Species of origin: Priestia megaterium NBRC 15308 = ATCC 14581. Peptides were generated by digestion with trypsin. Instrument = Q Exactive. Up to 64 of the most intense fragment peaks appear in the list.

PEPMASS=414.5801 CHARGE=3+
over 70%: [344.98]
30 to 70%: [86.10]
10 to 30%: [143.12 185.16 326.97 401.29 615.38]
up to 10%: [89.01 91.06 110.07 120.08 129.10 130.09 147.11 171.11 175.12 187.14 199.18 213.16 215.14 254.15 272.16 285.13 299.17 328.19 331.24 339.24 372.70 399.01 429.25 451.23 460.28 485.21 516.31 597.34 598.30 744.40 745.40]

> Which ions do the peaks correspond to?
86.10,immonium L/I
110.07,immonium H
120.08,immonium F
129.10,y1-H2O
130.09,y1-NH3
143.12,a2
147.11,y1
171.11,b2
254.15,int. GIT-H2O
272.16,int. GIT
299.17,y5++
331.24,y3
372.70,y6++
429.25,y7++
451.23,int. HEAL
460.28,y4
485.21,int. FHEA
597.34,y5
744.40,y6

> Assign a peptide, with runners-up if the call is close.
LGITLFHEALK
Posterior probability: 0.95